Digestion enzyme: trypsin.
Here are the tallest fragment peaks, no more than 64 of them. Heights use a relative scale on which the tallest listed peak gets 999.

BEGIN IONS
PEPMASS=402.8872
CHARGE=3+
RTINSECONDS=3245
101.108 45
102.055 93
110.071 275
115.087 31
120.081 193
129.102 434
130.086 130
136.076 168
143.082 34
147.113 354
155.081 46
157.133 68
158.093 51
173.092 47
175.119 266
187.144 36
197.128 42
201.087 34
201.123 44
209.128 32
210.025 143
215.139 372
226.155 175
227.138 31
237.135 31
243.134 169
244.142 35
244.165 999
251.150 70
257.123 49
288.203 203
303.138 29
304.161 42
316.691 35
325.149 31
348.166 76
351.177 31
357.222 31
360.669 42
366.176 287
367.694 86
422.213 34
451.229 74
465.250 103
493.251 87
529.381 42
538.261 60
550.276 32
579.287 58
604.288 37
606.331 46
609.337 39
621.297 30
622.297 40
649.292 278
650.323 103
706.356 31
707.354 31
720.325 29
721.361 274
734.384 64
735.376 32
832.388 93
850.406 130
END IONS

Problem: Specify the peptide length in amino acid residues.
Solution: 11 residues in total.

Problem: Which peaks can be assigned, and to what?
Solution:
244.17  y(2)
129.10  y(1)-18
215.14  a(2)
147.11  y(1)
366.18  int. HID
110.07  Imm-H
226.16  y(2)-18
243.13  b(2)
130.09  y(1)-17
102.06  Imm-E
257.12  int. AAN
101.11  Imm-K
609.34  y(5)
422.21  int. ANVH
735.38  b(7)
227.14  y(2)-17
351.18  int. NVH

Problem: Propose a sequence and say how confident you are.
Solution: IEAANVHIDPK
Estimated probability: 99%